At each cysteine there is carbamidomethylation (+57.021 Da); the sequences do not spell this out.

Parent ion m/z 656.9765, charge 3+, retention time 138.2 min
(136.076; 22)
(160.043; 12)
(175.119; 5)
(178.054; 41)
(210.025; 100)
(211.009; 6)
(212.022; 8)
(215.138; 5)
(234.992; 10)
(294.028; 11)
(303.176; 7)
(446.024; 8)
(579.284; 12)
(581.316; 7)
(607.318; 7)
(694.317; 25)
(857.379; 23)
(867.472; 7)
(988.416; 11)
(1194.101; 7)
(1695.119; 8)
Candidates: {"LEGPIAWDVMYN(deam)FEQR": "90%"}
Theoretical neutral mass: 1967.9087 Da
Matched intensity: 32%
Cleavages seen: 6 of 15
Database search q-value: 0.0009
Measured neutral mass: 1967.908 Da
Annotation: 136.076 imm. Y; 175.119 y(1); 215.138 a(2); 303.176 y(2); 579.284 y(4); 694.317 y(5); 857.379 y(6); 988.416 y(7)

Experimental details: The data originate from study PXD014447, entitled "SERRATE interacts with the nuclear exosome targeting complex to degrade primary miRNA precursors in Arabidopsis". Organism of origin: Arabidopsis thaliana. Digest: trypsin. The spectra were recorded on Q Exactive.